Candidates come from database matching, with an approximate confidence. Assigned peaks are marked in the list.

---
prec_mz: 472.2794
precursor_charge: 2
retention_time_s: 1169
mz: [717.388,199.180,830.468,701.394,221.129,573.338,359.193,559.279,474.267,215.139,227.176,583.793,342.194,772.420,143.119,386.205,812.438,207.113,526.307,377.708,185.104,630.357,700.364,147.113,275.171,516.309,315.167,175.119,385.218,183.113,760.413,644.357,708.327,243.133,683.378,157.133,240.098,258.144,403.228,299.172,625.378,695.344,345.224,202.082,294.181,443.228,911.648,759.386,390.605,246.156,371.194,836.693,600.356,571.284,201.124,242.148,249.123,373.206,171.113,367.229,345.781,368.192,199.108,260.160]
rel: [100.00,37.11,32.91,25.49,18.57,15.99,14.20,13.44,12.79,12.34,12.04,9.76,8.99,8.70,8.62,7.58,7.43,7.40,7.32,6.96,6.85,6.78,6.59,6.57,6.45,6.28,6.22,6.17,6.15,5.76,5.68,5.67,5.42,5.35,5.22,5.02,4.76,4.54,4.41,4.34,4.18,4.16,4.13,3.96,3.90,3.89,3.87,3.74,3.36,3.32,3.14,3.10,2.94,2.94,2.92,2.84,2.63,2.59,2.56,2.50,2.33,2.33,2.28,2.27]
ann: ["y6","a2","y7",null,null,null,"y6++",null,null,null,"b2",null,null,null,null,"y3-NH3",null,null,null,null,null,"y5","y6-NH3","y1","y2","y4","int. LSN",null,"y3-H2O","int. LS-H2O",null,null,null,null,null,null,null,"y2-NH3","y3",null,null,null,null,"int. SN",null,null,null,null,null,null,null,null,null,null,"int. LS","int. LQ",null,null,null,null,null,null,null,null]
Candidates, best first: {"ILSNLQQK": "high"}
Modified residues: none
Formula: C41H74N12O13
Calculated monoisotopic mass: 942.5498 Da
Error: -5.9 ppm
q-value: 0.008
Residues the ladder does not order: none

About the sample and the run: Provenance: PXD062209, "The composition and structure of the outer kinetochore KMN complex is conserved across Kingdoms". Sample source (organism): Arabidopsis thaliana. Experimental condition: material: cell suspension culture; extract: GSrhino affinity purification, on-bead digest. Digested with trypsin. MS used: Q Exactive.